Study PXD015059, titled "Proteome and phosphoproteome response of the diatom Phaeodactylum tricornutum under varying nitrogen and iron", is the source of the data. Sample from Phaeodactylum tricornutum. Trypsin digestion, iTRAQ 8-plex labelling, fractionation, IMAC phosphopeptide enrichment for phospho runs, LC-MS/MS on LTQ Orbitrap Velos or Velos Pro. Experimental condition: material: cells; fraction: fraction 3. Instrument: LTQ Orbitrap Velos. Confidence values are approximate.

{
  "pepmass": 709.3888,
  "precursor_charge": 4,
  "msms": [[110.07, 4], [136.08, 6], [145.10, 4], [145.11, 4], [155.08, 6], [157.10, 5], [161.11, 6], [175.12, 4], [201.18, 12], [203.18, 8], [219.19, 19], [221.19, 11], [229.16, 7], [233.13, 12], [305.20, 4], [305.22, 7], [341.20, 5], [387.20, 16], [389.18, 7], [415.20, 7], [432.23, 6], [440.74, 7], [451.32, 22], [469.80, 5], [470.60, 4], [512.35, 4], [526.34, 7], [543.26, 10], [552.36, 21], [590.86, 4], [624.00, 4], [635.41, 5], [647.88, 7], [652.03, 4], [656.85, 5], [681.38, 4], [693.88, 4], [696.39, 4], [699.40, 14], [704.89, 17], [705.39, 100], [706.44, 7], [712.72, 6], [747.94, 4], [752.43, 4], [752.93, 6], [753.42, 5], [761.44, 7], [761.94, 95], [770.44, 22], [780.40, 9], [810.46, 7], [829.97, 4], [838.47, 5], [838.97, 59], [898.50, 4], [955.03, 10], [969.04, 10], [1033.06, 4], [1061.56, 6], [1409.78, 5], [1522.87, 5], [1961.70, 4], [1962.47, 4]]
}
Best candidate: [iTRAQ8plex]-SK[iTRAQ8plex]NLQDDLPGPYQAM[Oxidation]TK[iTRAQ8plex]
Posterior probability: 0.99
Backbone bonds with an ion: 13 of 16
Neutral mass: 2833.526 Da
Order taken from the database: S1-N3, Q5-D6
Peaks accounted for: b7++ (705.39); b8++ (761.94); b10++ (838.97); y4 (770.44); y1 (451.32); y2 (552.36); parent-H2O++++ (704.89); y3 (699.40); b12++ (969.04); internal PGPYQ (543.26); b6++ (647.88); b9++ (810.46); y4-CH4SO (706.44); internal PYQ (389.18); internal PGPY (415.20); tag ion (305.22); y5-H2O++ (440.74); b4++ (526.34); internal PG (155.08); y6 (1061.56); imm. Y (136.08); b8-H2O++ (752.93); b8-H2O++ iso1 (753.42); b7 (1409.78); y3-CH4SO (635.41); b8 (1522.87); y3-H2O++ (341.20); b3++ (469.80); y9++ (656.85); b7-H2O++ (696.39); y5 (898.50); y3-H2O (681.38); b10-H2O++ (829.97); b13++ (1033.06); y4-H2O (752.43)